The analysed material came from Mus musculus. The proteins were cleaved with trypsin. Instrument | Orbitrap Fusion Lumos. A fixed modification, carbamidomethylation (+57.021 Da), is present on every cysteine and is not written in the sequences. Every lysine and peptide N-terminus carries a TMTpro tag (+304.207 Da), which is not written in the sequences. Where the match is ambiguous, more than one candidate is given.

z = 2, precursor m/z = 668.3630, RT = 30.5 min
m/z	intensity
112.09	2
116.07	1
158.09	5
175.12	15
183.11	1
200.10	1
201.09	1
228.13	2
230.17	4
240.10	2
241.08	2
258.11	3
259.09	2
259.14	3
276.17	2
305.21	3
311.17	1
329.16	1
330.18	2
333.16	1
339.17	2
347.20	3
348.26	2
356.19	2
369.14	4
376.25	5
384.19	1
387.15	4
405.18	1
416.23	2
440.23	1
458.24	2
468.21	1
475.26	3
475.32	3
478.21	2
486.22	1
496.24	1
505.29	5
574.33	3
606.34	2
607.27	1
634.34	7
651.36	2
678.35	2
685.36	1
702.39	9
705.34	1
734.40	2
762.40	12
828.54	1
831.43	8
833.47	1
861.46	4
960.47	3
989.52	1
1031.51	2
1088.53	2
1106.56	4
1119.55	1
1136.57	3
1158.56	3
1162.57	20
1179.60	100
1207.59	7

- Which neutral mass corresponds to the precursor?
  1334.711 Da. Working: subtract the proton mass 1.00728 from the m/z, then multiply by 2.

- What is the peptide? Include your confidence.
  1. AEEQVQATR (prob. 0.99)

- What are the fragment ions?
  [(175.12, "y1"), (762.40, "b4"), (702.39, "y6"), (831.43, "y7"), (634.34, "b3"), (158.09, "y1-NH3"), (376.25, "b1"), (505.29, "b2"), (369.14, "int. EEQ-H2O"), (387.15, "int. EEQ"), (861.46, "b5"), (259.14, "y2-NH3"), (347.20, "y3"), (574.33, "y5"), (475.26, "y4"), (305.21, "intact tag"), (960.47, "y8"), (276.17, "y2"), (330.18, "y3-NH3"), (734.40, "a4"), (356.19, "int. QVQ"), (458.24, "y4-NH3"), (112.09, "imm(R-NH3)"), (348.26, "a1"), (606.34, "a3"), (989.52, "b6"), (486.22, "int. EEQV"), (833.47, "a5"), (685.36, "y6-NH3")]

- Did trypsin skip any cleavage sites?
  Zero.

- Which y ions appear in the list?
  y1, y2, y3, y4, y5, y6, y7 and y8.